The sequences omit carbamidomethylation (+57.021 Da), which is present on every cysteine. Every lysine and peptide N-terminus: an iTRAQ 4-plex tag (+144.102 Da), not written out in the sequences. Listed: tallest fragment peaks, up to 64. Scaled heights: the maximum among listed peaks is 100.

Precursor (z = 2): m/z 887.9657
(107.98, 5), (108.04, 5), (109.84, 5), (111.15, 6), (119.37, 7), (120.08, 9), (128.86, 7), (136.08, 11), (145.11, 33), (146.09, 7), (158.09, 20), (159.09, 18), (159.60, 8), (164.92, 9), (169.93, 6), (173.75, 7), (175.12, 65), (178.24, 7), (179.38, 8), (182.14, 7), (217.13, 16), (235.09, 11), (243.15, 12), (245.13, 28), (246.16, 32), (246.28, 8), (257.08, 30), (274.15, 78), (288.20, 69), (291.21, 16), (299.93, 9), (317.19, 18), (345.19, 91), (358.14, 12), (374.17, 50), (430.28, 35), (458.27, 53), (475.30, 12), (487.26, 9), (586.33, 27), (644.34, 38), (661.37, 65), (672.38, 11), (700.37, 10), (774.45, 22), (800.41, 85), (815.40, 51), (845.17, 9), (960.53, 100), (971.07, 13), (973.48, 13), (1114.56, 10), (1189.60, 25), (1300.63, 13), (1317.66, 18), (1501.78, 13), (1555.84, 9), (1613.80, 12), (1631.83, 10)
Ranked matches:
- EALQNDWLPFELR (0.99)
Mods: only the fixed ones
Share of listed intensity explained: 74%
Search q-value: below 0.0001
From protein: UBX domain-containing protein 6 (Ubxn6, Q99PL6)
Protein positions: 368-380
Species: Mus musculus
Matched peaks: {"120.08": "immonium F", "145.11": "intact tag", "158.09": "y1-NH3", "159.09": "immonium W", "175.12": "y1", "217.13": "PF-CO internal", "245.13": "PF internal", "246.16": "a1", "274.15": "b1", "288.20": "y2", "317.19": "a2", "345.19": "b2", "358.14": "QND internal", "374.17": "PFE internal", "430.28": "a3", "458.27": "b3", "487.26": "LPFE internal", "586.33": "b4", "644.34": "y5-NH3", "661.37": "y5", "672.38": "a5", "700.37": "b5", "774.45": "y6", "815.40": "b6", "960.53": "y7", "1114.56": "b8", "1189.60": "y9", "1300.63": "y10-NH3", "1317.66": "y10", "1501.78": "y12"}

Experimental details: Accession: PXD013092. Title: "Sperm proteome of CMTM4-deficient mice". The analysed material came from Mus musculus. The sample: material: sperm; itraq mix: Cmtm4 knockout and wild type. The proteins underwent trypsin digestion. Measurements were performed with Q Exactive as the instrument.